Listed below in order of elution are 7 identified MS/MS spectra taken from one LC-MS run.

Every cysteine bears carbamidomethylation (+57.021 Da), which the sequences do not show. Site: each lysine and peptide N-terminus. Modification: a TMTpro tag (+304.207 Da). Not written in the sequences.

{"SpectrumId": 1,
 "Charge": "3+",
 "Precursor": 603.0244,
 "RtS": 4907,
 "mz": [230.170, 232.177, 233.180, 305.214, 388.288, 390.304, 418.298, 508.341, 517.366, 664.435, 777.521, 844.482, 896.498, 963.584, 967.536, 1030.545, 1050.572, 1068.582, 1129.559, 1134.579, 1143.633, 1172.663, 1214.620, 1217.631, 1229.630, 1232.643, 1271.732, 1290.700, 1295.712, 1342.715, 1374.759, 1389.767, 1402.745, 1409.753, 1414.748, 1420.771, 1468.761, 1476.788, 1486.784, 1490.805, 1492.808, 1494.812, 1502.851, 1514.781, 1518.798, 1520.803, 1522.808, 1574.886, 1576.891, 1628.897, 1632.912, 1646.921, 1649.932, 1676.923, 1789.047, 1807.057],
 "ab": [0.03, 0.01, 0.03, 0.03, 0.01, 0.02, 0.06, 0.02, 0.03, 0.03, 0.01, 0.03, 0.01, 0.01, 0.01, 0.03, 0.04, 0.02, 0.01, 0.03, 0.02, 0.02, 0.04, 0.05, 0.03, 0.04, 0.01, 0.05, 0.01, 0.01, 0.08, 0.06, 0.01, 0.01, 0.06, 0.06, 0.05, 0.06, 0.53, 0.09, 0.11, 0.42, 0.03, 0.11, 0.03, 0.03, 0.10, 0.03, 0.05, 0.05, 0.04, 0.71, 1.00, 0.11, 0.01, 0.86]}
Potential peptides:
- LDM(ox)HRGLGRK, highly likely
Assignments: 305.214 is tag ion | 390.304 is a1 | 418.298 is b1 | 664.435 is y3 | 777.521 is y4 | 1030.545 is b6 | 1143.633 is b7 | 1389.767 is y9 | 1807.057 is parent

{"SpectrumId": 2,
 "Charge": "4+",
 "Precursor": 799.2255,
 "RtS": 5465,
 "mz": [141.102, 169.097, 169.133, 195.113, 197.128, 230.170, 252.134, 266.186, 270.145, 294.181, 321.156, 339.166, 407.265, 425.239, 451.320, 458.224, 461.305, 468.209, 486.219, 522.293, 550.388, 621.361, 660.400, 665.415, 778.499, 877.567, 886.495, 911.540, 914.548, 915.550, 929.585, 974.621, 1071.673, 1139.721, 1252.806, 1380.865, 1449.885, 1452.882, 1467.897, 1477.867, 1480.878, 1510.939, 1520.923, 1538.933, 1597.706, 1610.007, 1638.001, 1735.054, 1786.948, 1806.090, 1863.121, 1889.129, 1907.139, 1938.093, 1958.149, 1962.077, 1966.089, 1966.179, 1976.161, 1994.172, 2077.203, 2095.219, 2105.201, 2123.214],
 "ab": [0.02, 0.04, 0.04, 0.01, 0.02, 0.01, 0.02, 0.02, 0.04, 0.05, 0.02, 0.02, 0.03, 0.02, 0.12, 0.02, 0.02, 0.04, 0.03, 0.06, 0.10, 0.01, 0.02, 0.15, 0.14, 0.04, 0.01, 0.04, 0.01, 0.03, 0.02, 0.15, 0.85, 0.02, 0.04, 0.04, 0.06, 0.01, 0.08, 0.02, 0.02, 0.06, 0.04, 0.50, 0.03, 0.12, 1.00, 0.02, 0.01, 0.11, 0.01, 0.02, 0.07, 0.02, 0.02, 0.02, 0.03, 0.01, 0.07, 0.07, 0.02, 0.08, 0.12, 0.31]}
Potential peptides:
- GVAGALRPLLQSAVPATSEPPVLDVK, almost certain
Assignments: 141.102 is int. PA-CO | 169.097 is int. PA | 169.133 is int. VP-CO | 195.113 is int. PP | 197.128 is int. VP | 252.134 is int. PAT-H2O | 270.145 is int. PAT | 294.181 is int. PPV | 407.265 is int. PPVL | 425.239 is int. PVLD | 451.320 is y1 | 461.305 is b2 | 486.219 is int. PATSE | 522.293 is int. PPVLD | 550.388 is y2 | 621.361 is int. PPVLDV | 660.400 is b5 | 665.415 is y3 | 778.499 is y4 | 877.567 is y5 | 929.585 is b7 | 974.621 is y6 | 1071.673 is y7 | 1139.721 is b9 | 1252.806 is b10 | 1380.865 is b11 | 1449.885 is b12-H2O | 1467.897 is b12 | 1510.939 is a13 | 1520.923 is b13-H2O | 1538.933 is b13 | 1610.007 is a14 | 1638.001 is b14 | 1735.054 is b15 | 1806.090 is b16 | 1889.129 is b17-H2O | 1907.139 is b17 | 1966.179 is a18 | 1976.161 is b18-H2O | 1994.172 is b18 | 2095.219 is a19 | 2105.201 is b19-H2O | 2123.214 is b19

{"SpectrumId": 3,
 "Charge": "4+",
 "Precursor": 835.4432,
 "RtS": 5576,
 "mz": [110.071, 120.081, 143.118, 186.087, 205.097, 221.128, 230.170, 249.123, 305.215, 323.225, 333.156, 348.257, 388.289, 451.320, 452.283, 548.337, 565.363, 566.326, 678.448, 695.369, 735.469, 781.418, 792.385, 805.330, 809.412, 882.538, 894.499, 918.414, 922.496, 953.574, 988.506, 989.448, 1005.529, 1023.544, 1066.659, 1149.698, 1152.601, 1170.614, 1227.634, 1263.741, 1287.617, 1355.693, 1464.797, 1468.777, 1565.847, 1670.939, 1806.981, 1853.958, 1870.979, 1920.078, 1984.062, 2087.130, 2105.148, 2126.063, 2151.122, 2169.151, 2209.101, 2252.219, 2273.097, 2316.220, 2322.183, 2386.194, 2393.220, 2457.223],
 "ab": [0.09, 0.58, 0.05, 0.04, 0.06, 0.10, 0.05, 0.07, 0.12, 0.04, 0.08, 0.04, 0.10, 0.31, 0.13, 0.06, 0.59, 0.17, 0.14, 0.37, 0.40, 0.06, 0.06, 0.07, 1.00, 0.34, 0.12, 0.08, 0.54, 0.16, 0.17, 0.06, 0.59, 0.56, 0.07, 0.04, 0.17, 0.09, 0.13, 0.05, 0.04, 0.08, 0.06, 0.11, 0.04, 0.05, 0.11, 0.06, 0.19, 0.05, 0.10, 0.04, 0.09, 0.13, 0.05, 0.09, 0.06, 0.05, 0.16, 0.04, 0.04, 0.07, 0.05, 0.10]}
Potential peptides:
- FNENITFGQLGTFTHNM(ox)LAFGLNK, almost certain
Assignments: 110.071 is H immonium | 120.081 is F immonium | 186.087 is int. GQ | 205.097 is int. FG | 221.128 is int. TF-CO | 249.123 is int. TF | 305.215 is tag ion | 333.156 is int. FGQ | 451.320 is y1 | 452.283 is b1 | 548.337 is y2-NH3 | 565.363 is y2 | 566.326 is b2 | 678.448 is y3 | 695.369 is b3 | 735.469 is y4 | 781.418 is a4 | 792.385 is b4-NH3 | 809.412 is b4 | 882.538 is y5 | 894.499 is a5 | 922.496 is b5 | 953.574 is y6 | 1005.529 is b6-H2O | 1023.544 is b6 | 1066.659 is y7 | 1149.698 is y8-CH4SO | 1152.601 is b7-H2O | 1170.614 is b7 | 1227.634 is b8 | 1263.741 is y9-CH4SO | 1355.693 is b9 | 1464.797 is y10 | 1468.777 is b10 | 1565.847 is y11 | 1806.981 is y14-CH4SO | 1853.958 is y14-NH3 | 1870.979 is y14 | 1920.078 is y15-CH4SO | 1984.062 is y15 | 2105.148 is y17-CH4SO | 2126.063 is b16 | 2151.122 is y17-H2O | 2169.151 is y17 | 2209.101 is b17-CH4SO | 2252.219 is y18-CH4SO | 2273.097 is b17 | 2316.220 is y18 | 2322.183 is b18-CH4SO | 2386.194 is b18 | 2393.220 is b19-CH4SO | 2457.223 is b19

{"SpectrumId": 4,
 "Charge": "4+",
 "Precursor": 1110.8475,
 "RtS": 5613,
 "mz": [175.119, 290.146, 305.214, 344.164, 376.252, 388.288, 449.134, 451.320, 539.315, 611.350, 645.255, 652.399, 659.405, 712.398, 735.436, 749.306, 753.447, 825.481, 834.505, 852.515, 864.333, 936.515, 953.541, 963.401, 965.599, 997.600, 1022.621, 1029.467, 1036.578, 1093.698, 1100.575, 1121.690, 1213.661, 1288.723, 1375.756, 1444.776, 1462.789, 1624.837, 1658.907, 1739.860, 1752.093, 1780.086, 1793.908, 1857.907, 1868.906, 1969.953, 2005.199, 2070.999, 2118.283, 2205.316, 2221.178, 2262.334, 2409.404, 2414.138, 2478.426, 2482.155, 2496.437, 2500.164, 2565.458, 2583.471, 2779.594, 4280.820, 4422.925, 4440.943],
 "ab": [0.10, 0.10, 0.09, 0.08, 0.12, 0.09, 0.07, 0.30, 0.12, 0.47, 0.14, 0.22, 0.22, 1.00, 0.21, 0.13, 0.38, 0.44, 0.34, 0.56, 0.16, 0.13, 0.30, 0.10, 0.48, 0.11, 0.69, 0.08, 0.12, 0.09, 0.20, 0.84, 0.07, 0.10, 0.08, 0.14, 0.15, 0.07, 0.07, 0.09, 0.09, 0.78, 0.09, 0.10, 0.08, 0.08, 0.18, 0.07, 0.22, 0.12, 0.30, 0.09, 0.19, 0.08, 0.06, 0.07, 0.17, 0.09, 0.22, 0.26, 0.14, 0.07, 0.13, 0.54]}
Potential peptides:
- AYLTVLGVPEKPQISGFSSPVM(ox)EGDLM(ox)QLTCK, almost certain
Assignments: 305.214 is tag ion | 344.164 is int. PVM(ox) | 376.252 is b1 | 449.134 is int. M(ox)EGD | 451.320 is y1 | 539.315 is b2 | 611.350 is y2 | 645.255 is int. PVM(ox)EGD | 652.399 is b3 | 659.405 is int. PEK | 712.398 is y3 | 735.436 is b4-H2O | 753.447 is b4 | 825.481 is y4 | 834.505 is b5-H2O | 852.515 is b5 | 936.515 is y5-NH3 | 953.541 is y5 | 965.599 is b6 | 997.600 is int. PEKPQI | 1022.621 is b7 | 1036.578 is y6-CH4SO | 1093.698 is a8 | 1100.575 is y6 | 1121.690 is b8 | 1213.661 is y7 | 1752.093 is a11 | 1780.086 is b11 | 1793.908 is y13-CH4SO | 1857.907 is y13 | 2005.199 is b13 | 2118.283 is b14 | 2205.316 is b15 | 2262.334 is b16 | 2409.404 is b17 | 2478.426 is b18-H2O | 2496.437 is b18 | 2565.458 is b19-H2O | 2583.471 is b19 | 2779.594 is b21

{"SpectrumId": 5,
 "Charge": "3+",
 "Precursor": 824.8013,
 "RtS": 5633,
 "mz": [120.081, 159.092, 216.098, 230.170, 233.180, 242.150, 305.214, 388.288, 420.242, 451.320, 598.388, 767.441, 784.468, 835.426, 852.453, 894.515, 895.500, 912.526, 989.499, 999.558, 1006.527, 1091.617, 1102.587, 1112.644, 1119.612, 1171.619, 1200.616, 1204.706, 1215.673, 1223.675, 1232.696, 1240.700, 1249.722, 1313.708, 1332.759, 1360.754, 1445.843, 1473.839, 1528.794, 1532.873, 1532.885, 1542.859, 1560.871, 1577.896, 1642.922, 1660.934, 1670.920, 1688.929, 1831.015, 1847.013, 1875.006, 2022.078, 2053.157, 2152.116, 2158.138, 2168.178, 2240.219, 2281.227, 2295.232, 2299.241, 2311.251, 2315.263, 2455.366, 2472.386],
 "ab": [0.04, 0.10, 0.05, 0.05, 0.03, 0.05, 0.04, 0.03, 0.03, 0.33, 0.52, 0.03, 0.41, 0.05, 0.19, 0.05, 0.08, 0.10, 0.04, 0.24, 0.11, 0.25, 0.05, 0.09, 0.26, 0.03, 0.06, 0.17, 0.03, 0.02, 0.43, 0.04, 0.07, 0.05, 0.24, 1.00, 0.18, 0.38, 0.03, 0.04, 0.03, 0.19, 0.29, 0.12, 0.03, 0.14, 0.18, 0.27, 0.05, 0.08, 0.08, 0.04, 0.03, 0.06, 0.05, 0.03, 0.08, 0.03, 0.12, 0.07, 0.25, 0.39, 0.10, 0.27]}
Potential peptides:
- DRFEPGILQLSQWFK, almost certain
Assignments: 120.081 is F immonium | 159.092 is W immonium | 216.098 is int. SQ | 242.150 is int. LQ | 305.214 is tag ion | 420.242 is b1 | 451.320 is y1 | 598.388 is y2 | 767.441 is y3-NH3 | 784.468 is y3 | 835.426 is b4-NH3 | 852.453 is b4 | 894.515 is y4-H2O | 895.500 is y4-NH3 | 912.526 is y4 | 989.499 is b6-NH3 | 999.558 is y5 | 1006.527 is b6 | 1091.617 is a7 | 1102.587 is b7-NH3 | 1112.644 is y6 | 1119.612 is b7 | 1204.706 is a8 | 1215.673 is b8-NH3 | 1223.675 is y7-NH3 | 1232.696 is b8 | 1240.700 is y7 | 1332.759 is a9 | 1360.754 is b9 | 1445.843 is a10 | 1473.839 is b10 | 1532.873 is a11 | 1542.859 is b11-H2O | 1560.871 is b11 | 1660.934 is a12 | 1670.920 is b12-H2O | 1688.929 is b12 | 1847.013 is a13 | 1875.006 is b13 | 2022.078 is b14 | 2053.157 is y14 | 2472.386 is parent

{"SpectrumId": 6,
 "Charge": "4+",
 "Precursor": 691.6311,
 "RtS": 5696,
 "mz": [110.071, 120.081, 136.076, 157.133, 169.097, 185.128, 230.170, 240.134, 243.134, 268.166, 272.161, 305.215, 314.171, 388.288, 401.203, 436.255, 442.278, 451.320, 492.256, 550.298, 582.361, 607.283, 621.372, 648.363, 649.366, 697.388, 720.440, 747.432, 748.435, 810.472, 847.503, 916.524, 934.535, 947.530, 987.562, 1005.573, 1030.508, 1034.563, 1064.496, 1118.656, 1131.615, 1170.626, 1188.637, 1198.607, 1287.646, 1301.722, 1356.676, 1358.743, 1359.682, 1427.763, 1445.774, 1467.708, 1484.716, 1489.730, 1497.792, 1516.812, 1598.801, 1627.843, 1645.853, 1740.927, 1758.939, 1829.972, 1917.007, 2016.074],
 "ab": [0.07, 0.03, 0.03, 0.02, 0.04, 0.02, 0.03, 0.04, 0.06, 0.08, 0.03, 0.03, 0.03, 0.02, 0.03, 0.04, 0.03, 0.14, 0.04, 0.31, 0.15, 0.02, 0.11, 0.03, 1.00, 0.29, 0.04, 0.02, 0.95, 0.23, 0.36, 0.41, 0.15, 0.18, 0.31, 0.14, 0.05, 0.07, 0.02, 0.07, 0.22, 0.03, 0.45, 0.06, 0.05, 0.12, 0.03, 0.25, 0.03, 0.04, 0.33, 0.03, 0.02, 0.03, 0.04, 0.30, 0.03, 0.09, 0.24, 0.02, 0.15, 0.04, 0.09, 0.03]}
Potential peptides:
- MNVVVSALEASGLGPSHLDMK, almost certain
Assignments: 110.071 is H immonium | 157.133 is int. AL-CO | 185.128 is int. AL | 243.134 is int. LE | 268.166 is int. LGP | 272.161 is int. SAL | 305.215 is tag ion | 314.171 is int. ALE | 401.203 is int. SALE | 436.255 is b1 | 451.320 is y1 | 550.298 is b2 | 582.361 is y2 | 621.372 is a3 | 649.366 is b3 | 697.388 is y3 | 720.440 is a4 | 748.435 is b4 | 810.472 is y4 | 847.503 is b5 | 916.524 is b6-H2O | 934.535 is b6 | 947.530 is y5 | 987.562 is b7-H2O | 1005.573 is b7 | 1034.563 is y6 | 1118.656 is b8 | 1131.615 is y7 | 1170.626 is y8-H2O | 1188.637 is y8 | 1301.722 is y9 | 1358.743 is y10 | 1427.763 is y11-H2O | 1445.774 is y11 | 1516.812 is y12 | 1627.843 is y13-H2O | 1645.853 is y13 | 1740.927 is y14-H2O | 1758.939 is y14 | 1829.972 is y15 | 1917.007 is y16 | 2016.074 is y17

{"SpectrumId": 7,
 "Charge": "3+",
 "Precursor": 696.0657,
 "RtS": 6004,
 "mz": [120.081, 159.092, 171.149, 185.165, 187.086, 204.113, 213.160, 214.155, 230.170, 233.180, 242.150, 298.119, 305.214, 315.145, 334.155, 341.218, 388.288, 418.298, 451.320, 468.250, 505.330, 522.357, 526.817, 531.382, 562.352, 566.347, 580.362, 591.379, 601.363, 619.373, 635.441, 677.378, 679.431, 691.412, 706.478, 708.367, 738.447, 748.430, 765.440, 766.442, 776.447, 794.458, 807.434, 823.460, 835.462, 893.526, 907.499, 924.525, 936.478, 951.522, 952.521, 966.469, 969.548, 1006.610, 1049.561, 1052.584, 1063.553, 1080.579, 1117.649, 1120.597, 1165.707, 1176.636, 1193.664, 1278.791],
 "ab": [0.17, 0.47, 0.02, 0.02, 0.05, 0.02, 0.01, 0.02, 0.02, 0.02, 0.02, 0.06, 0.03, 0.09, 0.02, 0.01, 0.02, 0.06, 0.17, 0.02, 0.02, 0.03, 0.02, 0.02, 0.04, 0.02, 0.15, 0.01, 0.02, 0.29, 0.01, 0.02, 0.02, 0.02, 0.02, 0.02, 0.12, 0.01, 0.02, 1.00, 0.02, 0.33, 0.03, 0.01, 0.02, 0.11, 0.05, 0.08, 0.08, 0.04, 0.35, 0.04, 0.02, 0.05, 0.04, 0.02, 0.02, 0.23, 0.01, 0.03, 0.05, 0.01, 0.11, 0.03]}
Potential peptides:
- LSNFWQLVVDEK, almost certain
Assignments: 120.081 is F immonium | 159.092 is W immonium | 185.165 is int. LV-CO | 213.160 is int. LV | 214.155 is int. QL-CO | 242.150 is int. QL | 305.214 is tag ion | 315.145 is int. WQ | 334.155 is int. FW | 341.218 is int. QLV | 418.298 is b1 | 451.320 is y1 | 505.330 is b2 | 562.352 is y2-H2O | 580.362 is y2 | 591.379 is a3 | 601.363 is b3-H2O | 619.373 is b3 | 677.378 is y3-H2O | 738.447 is a4 | 748.430 is b4-H2O | 766.442 is b4 | 776.447 is y4-H2O | 794.458 is y4 | 893.526 is y5 | 924.525 is a5 | 952.521 is b5 | 1006.610 is y6 | 1052.584 is a6 | 1063.553 is b6-NH3 | 1080.579 is b6 | 1117.649 is y7-NH3 | 1176.636 is b7-NH3 | 1193.664 is b7

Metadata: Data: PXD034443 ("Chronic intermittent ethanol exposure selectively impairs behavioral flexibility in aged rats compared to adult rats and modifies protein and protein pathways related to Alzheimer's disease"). The sample was taken from Rattus norvegicus. Recorded for this sample: material: hippocampus; time: aged (70 weeks old at start); tmt mix: ethanol gavage and water gavage rats; fraction: 5. Digest: trypsin. MS/MS acquired on Q Exactive HF.